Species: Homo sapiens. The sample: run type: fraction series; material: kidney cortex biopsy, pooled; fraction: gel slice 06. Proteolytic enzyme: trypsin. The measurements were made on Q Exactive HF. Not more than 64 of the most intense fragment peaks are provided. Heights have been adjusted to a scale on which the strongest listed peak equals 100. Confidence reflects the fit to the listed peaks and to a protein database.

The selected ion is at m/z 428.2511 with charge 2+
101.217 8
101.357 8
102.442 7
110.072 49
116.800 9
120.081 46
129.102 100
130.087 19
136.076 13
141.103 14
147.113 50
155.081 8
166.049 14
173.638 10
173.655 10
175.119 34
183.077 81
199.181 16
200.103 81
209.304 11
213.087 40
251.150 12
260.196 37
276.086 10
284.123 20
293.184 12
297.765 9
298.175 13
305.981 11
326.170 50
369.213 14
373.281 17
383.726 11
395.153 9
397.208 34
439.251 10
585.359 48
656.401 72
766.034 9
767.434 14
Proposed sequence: AQAPDILK
Est. probability: 98%
PTMs: none | Calculated mass: 854.4862 Da | Mass error: +1.7 ppm | Matched intensity: 66% | Bonds covered: 5 of 7 | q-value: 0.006 | Protein match: Sodium-dependent phosphate transport protein 2C (SLC34A3, Q8N130) | Species: Homo sapiens | Precursor neutral mass: 854.488 Da | Order taken from the database: A1-Q2, P4-D5
Assigned peaks:
y1 +K: 147.11
y2 +L: 260.20
y3 +I: 373.28
y5 +PD: 585.36
y5²⁺: 293.18
y6 +A: 656.40
b2 +AQ: 200.10
y1-H2O: 129.10
y1-NH3: 130.09
y7-NH3: 767.43
y7-H2O²⁺: 383.73
b2-NH3: 183.08
int. PD: 213.09
int. APD: 284.12
int. PDI: 326.17
int. APDI: 397.21